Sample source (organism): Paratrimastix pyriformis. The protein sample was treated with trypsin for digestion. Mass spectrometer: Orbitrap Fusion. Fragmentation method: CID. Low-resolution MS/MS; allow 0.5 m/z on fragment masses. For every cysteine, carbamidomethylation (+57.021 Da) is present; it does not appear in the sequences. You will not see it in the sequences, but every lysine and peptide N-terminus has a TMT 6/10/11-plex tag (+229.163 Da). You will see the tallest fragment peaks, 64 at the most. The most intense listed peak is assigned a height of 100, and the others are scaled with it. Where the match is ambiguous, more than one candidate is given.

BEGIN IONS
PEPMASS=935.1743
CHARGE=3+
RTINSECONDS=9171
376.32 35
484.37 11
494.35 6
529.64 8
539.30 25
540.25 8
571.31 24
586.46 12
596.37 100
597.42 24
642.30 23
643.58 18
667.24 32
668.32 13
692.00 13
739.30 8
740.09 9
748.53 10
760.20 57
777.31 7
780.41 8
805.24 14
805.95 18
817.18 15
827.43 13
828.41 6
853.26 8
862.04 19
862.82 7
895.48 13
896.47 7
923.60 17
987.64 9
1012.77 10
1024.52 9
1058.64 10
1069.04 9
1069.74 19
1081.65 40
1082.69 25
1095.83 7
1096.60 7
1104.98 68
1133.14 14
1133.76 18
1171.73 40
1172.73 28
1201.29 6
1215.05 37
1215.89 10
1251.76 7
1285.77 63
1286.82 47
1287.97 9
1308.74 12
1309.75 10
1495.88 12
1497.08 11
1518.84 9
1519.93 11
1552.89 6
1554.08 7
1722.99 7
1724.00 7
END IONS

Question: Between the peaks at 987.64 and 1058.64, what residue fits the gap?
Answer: The residue matching the gap of 71.00 is alanine (A), residue mass 71.04.

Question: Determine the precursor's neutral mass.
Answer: Subtract 1.00728 from the m/z and multiply the result by 3: 2802.501 Da.

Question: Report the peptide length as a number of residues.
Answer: 23 residues long.

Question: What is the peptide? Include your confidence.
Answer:
  DLIAGQCALNPLGGLGEDLAGYK (0.99)

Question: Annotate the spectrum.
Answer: 376.32 [y1 +K]; 539.30 [y2 +Y]; 596.37 [y3 +G]; 667.24 [y4 +A]; 780.41 [y5 +L]; 895.48 [y6 +D]; 1024.52 [y7 +E]; 1251.76 [y10 +GLG]; 1308.74 [y11 +G]; 1518.84 [y13 +PL]; 760.20 [y13^2+]; 817.18 [y14^2+ +N]; 571.31 [b3 +DLI]; 642.30 [b4 +A]; 827.43 [b6 +GQ]; 987.64 [b7 +C]; 494.35 [b7^2+]; 1058.64 [b8 +A]; 1171.73 [b9 +L]; 586.46 [b9^2+]; 1285.77 [b10 +N]; 643.58 [b10^2+]; 692.00 [b11^2+ +P]; 1495.88 [b12 +L]; 748.53 [b12^2+]; 1552.89 [b13 +G]; 777.31 [b13^2+]; 805.24 [b14^2+ +G]; 1722.99 [b15 +L]; 862.04 [b15^2+]; 1012.77 [b18^2+ +GED]; 1069.04 [b19^2+ +L]; 1104.98 [b20^2+ +A]; 1133.14 [b21^2+ +G]; 1215.05 [b22^2+ +Y]; 739.30 [b12-H2O^2+]; 853.26 [b15-H2O^2+]; 1095.83 [b20-H2O^2+]; 1081.65 [y8 or y19^2+]; 540.25 [y2 13C]; 597.42 [y3 13C]; 668.32 [y4 13C]; 828.41 [b6 13C]; 896.47 [y6 13C]; 1172.73 [b9 13C]; 1286.82 [b10 13C]; 1309.75 [y11 13C]; 1497.08 [b12 13C]; 1519.93 [y13 13C]; 1554.08 [b13 13C]; 1724.00 [b15 13C]

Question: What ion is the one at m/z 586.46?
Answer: m/z 586.46 corresponds to b9^2+, i.e. the first 9 residues (DLIAGQCAL), charge 2+.

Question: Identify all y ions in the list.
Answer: y1, y2, y3, y4, y5, y6, y7, y10, y11, y13 and y14.